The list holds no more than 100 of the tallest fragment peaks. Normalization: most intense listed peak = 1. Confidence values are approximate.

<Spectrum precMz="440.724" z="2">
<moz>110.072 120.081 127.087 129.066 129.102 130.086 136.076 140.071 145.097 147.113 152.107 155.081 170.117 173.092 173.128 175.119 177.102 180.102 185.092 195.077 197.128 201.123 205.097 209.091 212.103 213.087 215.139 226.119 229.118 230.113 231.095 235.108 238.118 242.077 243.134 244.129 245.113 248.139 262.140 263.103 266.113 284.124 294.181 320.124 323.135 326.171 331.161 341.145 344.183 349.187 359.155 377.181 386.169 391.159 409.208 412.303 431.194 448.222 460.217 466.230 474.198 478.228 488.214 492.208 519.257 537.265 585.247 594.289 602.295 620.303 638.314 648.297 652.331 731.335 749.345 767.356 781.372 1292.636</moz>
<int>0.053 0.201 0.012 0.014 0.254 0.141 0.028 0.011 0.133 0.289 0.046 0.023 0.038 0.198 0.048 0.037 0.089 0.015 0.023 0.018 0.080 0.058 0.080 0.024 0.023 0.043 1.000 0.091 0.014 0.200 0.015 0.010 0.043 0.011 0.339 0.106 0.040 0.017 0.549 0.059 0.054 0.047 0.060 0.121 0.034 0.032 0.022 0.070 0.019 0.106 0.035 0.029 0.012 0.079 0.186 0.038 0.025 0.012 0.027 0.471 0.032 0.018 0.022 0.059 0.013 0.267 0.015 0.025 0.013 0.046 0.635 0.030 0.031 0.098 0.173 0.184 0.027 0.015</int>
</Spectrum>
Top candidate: LETAGFDK (prob. 99%)
PTMs: none
Chemical formula: C39H61N9O14
Calculated monoisotopic mass: 879.4338 Da
Intensity explained: 79%
Bonds covered: 7 of 7
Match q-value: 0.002
Precursor neutral mass: 879.433 Da
Order taken from the database: none
Peak labels:
| m/z | ion |
|---|---|
| 120.08 | F immonium |
| 129.07 | internal AG |
| 129.10 | y1-H2O |
| 130.09 | y1-NH3 |
| 145.10 | internal TA-CO |
| 147.11 | y1 |
| 155.08 | internal TA-H2O |
| 173.09 | internal TA |
| 177.10 | internal GF-CO |
| 205.10 | internal GF |
| 212.10 | internal TAG-H2O |
| 215.14 | a2 |
| 230.11 | internal TAG |
| 235.11 | internal FD-CO |
| 243.13 | b2 |
| 244.13 | y2-H2O |
| 245.11 | y2-NH3 |
| 262.14 | y2 |
| 263.10 | internal FD |
| 320.12 | internal GFD |
| 326.17 | b3-H2O |
| 344.18 | b3 |
| 359.16 | internal ETAG |
| 377.18 | internal TAGF |
| 391.16 | internal AGFD |
| 409.21 | y3 |
| 448.22 | y4-H2O |
| 466.23 | y4 |
| 519.26 | y5-H2O |
| 537.27 | y5 |
| 620.30 | y6-H2O |
| 638.31 | y6 |
| 749.35 | y7-H2O |
| 767.36 | y7 |

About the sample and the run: Organisms in this study: Spodoptera frugiperda and Trichoplusia ni. Sample conditions: strain: Sf21; material: cells; extract: tryptic peptides, high pH reversed-phase prefractionated; method: MaxQuant Andromeda peak list, HCD FTMS. Cleavage enzyme: trypsin. Fragment peaks have been charge-reduced to 1+ wherever their charge could be determined.